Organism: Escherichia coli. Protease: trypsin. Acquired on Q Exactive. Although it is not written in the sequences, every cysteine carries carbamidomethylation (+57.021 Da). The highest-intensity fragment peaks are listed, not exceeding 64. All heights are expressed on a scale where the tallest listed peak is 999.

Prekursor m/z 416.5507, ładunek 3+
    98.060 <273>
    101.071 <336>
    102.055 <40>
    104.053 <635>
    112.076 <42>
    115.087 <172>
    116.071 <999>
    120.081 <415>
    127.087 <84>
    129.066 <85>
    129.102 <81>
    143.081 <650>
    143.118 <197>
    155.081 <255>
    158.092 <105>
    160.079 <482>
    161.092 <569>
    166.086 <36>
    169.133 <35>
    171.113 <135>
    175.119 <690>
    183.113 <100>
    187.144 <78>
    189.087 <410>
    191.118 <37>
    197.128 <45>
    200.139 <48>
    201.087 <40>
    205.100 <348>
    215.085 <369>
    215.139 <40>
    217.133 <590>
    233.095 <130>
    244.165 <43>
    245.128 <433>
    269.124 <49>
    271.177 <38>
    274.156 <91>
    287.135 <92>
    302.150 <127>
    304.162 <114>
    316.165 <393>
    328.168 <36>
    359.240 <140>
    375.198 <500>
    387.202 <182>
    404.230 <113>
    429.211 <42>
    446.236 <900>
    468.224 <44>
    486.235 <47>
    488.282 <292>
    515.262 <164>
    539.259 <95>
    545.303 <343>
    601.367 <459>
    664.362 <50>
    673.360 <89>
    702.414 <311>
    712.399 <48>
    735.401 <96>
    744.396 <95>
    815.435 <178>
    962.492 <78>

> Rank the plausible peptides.
STPFAAQVAAER
Posterior probability: 0.99
Also possible: none in contention

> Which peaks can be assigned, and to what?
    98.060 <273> unknown
    101.071 <336> immonium Q
    102.055 <40> immonium E
    104.053 <635> unknown
    112.076 <42> unknown
    115.087 <172> unknown
    116.071 <999> unknown
    120.081 <415> immonium F
    127.087 <84> unknown
    129.066 <85> unknown
    129.102 <81> unknown
    143.081 <650> unknown
    143.118 <197> unknown
    155.081 <255> unknown
    158.092 <105> y1-NH3
    160.079 <482> unknown
    161.092 <569> a2
    166.086 <36> unknown
    169.133 <35> unknown
    171.113 <135> unknown
    175.119 <690> y1
    183.113 <100> unknown
    187.144 <78> unknown
    189.087 <410> b2
    191.118 <37> unknown
    197.128 <45> unknown
    200.139 <48> unknown
    201.087 <40> unknown
    205.100 <348> unknown
    215.085 <369> unknown
    215.139 <40> unknown
    217.133 <590> unknown
    233.095 <130> unknown
    244.165 <43> unknown
    245.128 <433> unknown
    269.124 <49> unknown
    271.177 <38> unknown
    274.156 <91> unknown
    287.135 <92> y2-NH3
    302.150 <127> unknown
    304.162 <114> y2
    316.165 <393> internal PFA
    328.168 <36> unknown
    359.240 <140> unknown
    375.198 <500> y3
    387.202 <182> internal PFAA
    404.230 <113> unknown
    429.211 <42> y4-NH3
    446.236 <900> y4
    468.224 <44> unknown
    486.235 <47> b5-H2O
    488.282 <292> unknown
    515.262 <164> internal PFAAQ
    539.259 <95> unknown
    545.303 <343> y5
    601.367 <459> unknown
    664.362 <50> unknown
    673.360 <89> y6
    702.414 <311> unknown
    712.399 <48> unknown
    735.401 <96> unknown
    744.396 <95> y7
    815.435 <178> y8
    962.492 <78> unknown

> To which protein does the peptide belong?
Small ribosomal subunit protein uS11 (rpsK, P0A7S1), residues 58 to 69.

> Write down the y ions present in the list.
y1, y2, y3, y4, y5, y6, y7 and y8.

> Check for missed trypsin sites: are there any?
It has none.